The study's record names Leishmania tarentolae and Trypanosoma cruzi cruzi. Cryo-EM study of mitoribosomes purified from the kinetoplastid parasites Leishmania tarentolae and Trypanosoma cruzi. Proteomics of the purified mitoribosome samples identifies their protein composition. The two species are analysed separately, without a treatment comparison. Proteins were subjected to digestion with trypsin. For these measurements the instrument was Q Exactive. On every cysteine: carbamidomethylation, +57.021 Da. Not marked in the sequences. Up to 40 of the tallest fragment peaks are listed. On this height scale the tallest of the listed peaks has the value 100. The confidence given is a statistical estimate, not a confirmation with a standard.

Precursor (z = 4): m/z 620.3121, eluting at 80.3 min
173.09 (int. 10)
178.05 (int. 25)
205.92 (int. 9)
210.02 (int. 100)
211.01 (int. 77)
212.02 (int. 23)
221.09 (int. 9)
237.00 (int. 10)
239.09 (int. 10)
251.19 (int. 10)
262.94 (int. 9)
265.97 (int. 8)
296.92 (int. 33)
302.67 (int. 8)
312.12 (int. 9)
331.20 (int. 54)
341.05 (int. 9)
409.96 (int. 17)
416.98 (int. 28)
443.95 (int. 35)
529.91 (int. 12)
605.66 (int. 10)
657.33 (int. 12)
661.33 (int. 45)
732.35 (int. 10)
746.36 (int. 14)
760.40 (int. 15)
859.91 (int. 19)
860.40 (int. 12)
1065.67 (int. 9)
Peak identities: y3 +PSK at 331.20, y5++ +CI at 302.67, y6 +G at 661.33, y7 +V at 760.40, b2 +TA at 173.09, b14++ at 746.36, b16++ +LN at 859.91, b13-H2O++ at 657.33
Shortlist:
#1 TACVEKRGTLGGTCLNVGCIPSK (confidence 90%)
PTMs: only the fixed ones; Formula: C101H176N32O34S3; Monoisotopic mass: 2477.2189 Da; Measured neutral mass: 2477.219 Da; Order not shown by the fragments: T1-A2, C3-C14, L15-N16, C19-I20, P21-K23